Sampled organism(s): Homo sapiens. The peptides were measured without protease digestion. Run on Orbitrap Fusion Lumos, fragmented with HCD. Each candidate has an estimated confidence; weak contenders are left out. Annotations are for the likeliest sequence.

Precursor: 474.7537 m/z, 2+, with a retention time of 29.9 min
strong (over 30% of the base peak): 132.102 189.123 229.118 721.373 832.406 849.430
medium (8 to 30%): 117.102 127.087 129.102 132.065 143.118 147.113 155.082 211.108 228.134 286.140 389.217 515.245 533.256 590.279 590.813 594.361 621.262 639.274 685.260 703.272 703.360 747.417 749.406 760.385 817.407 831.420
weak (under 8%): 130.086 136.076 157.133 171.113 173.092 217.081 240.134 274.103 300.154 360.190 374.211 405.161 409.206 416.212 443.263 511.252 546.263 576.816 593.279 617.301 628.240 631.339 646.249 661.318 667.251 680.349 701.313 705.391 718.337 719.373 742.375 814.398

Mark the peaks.
721.373 -> y(7)+; 189.123 -> y(2)+; 849.430 -> y(8)+; 132.102 -> y(1)+; 832.406 -> y(8)-NH3+; 228.134 -> b(2)+; 211.108 -> b(2)-NH3+; 817.407 -> b(8)+; 760.385 -> b(7)+; 831.420 -> y(8)-H2O+; 703.360 -> y(7)-H2O+; 742.375 -> b(7)-H2O+; 274.103 -> internal SEG; 217.081 -> internal SE; 171.113 -> y(2)-H2O+; 416.212 -> y(8)-H2O++; 443.263 -> b(4)+; 405.161 -> internal STSE; 593.279 -> y(6)+; 300.154 -> y(3)-H2O+; 409.206 -> b(8)++; 631.339 -> b(6)+

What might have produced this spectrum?
1. VQKSTSEGL, 99%

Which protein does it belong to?
Utrophin (UTRN, P46939), residues 1568 to 1576.